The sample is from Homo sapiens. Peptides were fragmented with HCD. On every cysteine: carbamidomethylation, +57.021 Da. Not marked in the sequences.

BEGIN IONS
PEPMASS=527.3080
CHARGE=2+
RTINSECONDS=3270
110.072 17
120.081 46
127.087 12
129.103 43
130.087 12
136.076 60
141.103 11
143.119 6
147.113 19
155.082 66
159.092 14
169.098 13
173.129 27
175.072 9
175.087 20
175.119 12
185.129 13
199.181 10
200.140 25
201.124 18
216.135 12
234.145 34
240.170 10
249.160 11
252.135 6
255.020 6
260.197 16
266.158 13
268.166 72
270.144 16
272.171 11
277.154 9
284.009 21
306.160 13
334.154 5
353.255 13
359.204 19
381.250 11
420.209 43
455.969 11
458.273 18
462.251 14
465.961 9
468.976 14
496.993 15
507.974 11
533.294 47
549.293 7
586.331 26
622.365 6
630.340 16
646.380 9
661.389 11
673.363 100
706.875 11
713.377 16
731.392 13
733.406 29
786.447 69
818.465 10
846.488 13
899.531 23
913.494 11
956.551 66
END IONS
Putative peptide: PGLLSQVSPR 99%
Mods: none
Monoisotopic mass: 1052.5978 Da
Explained intensity: 39%
Bonds covered: 9 of 9
Protein match: Alsin (ALS2, Q96Q42)
Residues: 485-494
Taxon: Homo sapiens
Measured neutral mass: 1052.601 Da
Order not fixed by the main ion series: none
Matched peaks:
mz,ion
127.09,a2+
155.08,b2+
175.12,y1+
240.17,a3+
268.17,b3+
272.17,y2+
353.26,a4+
359.20,y3+
381.25,b4+
458.27,y4+
586.33,y5+
673.36,y6+
786.45,y7+
899.53,y8+
956.55,y9+